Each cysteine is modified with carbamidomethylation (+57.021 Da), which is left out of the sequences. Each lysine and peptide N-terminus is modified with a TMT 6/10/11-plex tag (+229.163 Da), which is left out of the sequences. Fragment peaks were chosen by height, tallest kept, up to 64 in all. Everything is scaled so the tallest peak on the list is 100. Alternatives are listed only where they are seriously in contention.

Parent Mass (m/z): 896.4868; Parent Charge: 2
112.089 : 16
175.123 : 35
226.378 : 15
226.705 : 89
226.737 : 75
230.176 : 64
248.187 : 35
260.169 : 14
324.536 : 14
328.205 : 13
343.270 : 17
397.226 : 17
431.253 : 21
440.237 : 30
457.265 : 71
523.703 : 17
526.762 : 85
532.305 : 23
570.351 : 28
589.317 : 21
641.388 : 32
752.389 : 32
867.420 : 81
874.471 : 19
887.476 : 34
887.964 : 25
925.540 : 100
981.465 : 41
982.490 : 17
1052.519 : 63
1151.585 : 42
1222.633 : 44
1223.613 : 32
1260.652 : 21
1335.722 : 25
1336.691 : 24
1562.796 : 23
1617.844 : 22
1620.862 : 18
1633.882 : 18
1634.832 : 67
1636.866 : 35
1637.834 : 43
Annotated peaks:
y1 +R: 175.123
y5: 457.265
y6 +L: 570.351
y7 +A: 641.388
y10 +NAV: 925.540
y13 +GYD: 1260.652
b3 +GGS: 431.253
b4 +T: 532.305
b5 +G: 589.317
b6 +Y: 752.389
b7 +D: 867.420
b8 +N: 981.465
b9 +A: 1052.519
b10 +V: 1151.585
b11 +A: 1222.633
b12 +L: 1335.722
b16: 1617.844
y5-NH3: 440.237
parent-H2O++: 887.476
parent-NH3++: 887.964
immonium R-NH3: 112.089
whole tag: 230.176
Proposed peptide: GGSTGYDNAVALPAGGR
Assignment confidence: 0.99
Mods: only the fixed ones
Error: +26.6 ppm
Matched intensity: 56%
Bonds covered: 11 of 16
Neutral mass: 1790.959 Da
Residues whose order the peaks leave open: G1-S3, P13-G16

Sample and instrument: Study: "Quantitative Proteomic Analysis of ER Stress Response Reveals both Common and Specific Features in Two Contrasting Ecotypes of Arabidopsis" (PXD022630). The sample originates from Arabidopsis thaliana. Conditions of this sample: material: whole seedlings. Cleavage enzyme: trypsin. How were the spectra acquired? On Q Exactive, using HCD.